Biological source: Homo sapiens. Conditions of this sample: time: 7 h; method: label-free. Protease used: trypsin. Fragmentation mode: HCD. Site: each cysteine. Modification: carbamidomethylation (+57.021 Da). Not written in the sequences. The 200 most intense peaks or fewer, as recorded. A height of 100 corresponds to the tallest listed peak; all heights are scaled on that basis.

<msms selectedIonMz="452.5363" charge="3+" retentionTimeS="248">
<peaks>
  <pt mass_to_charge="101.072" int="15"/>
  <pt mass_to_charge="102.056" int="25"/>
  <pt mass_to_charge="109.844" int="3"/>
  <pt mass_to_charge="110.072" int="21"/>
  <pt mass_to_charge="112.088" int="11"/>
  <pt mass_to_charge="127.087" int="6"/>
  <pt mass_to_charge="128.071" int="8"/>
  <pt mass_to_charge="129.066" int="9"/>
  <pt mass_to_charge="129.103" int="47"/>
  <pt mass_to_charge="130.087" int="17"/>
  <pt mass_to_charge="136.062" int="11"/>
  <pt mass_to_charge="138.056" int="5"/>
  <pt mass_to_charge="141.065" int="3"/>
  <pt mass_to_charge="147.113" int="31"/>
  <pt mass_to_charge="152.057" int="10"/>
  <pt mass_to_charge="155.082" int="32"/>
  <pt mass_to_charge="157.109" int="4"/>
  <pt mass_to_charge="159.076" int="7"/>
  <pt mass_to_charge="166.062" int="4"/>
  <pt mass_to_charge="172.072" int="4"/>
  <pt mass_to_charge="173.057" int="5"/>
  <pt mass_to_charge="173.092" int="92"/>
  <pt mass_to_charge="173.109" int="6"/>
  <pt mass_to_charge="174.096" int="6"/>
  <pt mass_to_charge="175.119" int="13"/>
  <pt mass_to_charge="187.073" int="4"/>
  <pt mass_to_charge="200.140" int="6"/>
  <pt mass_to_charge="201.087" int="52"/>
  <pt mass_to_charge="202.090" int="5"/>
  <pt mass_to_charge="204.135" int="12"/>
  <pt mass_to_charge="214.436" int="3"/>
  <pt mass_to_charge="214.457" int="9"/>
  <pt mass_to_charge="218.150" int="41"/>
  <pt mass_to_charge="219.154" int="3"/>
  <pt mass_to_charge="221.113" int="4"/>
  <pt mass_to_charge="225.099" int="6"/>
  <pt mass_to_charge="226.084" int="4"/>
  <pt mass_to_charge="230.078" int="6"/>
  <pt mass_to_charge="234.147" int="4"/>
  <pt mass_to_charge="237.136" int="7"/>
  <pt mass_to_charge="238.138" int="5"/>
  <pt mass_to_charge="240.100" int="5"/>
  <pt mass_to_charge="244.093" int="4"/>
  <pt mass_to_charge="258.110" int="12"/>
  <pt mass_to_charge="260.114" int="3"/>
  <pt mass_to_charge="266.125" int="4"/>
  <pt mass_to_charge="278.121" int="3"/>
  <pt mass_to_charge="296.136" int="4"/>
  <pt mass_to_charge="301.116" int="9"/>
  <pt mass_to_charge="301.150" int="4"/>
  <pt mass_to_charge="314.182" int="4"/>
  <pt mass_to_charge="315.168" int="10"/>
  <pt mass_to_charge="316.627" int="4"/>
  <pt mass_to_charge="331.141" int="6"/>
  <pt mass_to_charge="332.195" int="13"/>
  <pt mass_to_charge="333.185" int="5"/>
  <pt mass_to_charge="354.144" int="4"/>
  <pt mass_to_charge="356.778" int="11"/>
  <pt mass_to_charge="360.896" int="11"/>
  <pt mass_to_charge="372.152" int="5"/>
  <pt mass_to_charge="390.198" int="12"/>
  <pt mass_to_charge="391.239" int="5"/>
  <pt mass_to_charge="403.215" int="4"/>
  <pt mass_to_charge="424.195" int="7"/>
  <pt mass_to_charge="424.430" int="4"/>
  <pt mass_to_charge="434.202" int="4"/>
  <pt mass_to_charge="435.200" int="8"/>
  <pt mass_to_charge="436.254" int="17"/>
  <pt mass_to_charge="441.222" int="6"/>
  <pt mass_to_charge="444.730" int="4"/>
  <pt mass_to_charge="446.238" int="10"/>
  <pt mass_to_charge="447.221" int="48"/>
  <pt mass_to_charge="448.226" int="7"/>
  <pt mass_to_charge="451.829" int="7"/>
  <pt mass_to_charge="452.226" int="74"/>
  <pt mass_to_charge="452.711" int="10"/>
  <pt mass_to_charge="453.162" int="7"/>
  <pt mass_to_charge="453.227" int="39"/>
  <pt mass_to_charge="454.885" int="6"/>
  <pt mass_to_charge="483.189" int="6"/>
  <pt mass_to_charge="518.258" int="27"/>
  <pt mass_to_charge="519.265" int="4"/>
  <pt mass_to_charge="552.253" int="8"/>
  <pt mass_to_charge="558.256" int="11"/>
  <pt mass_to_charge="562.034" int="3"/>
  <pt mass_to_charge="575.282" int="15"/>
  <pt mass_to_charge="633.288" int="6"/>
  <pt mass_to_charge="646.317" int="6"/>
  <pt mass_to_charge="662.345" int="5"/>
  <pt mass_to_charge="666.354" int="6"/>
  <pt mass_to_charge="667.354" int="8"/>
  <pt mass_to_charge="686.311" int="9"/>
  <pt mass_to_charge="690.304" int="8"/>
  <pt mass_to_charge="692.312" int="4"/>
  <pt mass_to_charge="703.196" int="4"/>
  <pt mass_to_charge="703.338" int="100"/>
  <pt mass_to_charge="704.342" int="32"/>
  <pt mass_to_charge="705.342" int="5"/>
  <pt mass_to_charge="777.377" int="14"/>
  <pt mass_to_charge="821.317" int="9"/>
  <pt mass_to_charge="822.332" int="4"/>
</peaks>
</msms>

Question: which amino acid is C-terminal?
Lysine (K)

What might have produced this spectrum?
ASHQQNGDAGGDAK
Estimated probability: 99%

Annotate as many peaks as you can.
imm Q (101.07); imm H (110.07); y1-H2O (129.10); y1-NH3 (130.09); b2-H2O (141.07); y1 (147.11); b2 (159.08); y2-H2O (200.14); y2 (218.15); y2 M+1 (219.15); int(GGD) (230.08); int(GDA) (244.09); b3 (296.14); int(GDAG) (301.12); y3-H2O (315.17); y4 (390.20); b4 (424.20); y5 (447.22); y5 M+1 (448.23); y6 (518.26); y6 M+1 (519.27); b5 (552.25); y7 (633.29); y8 (690.30); b8-NH3 (821.32)